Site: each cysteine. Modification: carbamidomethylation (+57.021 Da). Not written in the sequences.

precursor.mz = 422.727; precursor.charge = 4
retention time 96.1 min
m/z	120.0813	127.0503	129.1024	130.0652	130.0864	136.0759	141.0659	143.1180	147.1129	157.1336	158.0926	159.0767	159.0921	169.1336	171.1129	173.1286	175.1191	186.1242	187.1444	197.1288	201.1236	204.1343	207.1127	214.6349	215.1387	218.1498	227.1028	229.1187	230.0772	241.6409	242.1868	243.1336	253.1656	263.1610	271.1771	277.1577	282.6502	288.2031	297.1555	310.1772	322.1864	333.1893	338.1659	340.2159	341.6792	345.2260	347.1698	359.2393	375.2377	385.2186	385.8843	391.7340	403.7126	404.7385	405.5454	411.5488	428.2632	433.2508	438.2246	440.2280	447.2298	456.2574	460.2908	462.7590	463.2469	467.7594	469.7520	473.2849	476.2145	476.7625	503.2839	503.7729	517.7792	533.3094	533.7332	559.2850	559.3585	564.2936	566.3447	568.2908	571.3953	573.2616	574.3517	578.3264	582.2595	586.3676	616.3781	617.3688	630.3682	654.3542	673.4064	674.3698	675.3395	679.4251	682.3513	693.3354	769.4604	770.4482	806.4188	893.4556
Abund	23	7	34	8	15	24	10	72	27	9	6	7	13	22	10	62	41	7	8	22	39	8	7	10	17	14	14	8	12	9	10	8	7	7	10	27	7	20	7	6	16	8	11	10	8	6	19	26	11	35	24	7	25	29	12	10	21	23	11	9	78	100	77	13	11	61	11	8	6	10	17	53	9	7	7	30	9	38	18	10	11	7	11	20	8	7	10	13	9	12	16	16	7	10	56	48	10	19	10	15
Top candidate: LRDAPELSLETCKR
Estimated confidence: high, 99%
Molecular formula: C70H122N22O24S | Monoisotopic mass: 1686.8723 Da | Explained intensity: 37% | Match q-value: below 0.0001 | Observed mass: 1686.879 Da | Order not fixed by the main ion series: L1-D3, C12-K13
Interpreted peaks: y1 (175.12), y3 (463.25), y4 (564.29), y4^2 (282.65), y5 (693.34), y5^2 (347.17), y6 (806.42), y6^2 (403.71), y7 (893.46), y7^2 (447.23), y8^2 (503.77), y9^2 (568.29), y10^3 (411.55), b3 (385.22), b4 (456.26), b5^2 (277.16), b6 (682.35), b6^2 (341.68), y1-NH3 (158.09), y5-H2O^2 (338.17), y7-H2O^2 (438.22), y9-H2O^2 (559.29), b2-NH3 (253.17), a4 (428.26), a6 (654.35), internal-RDAP (440.23)

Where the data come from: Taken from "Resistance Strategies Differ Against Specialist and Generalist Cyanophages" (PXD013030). The sample: organism: Synechococcus; treatment: cyanophage infection. The digest was prepared with trypsin. MS/MS on Q Exactive, fragmentation by HCD.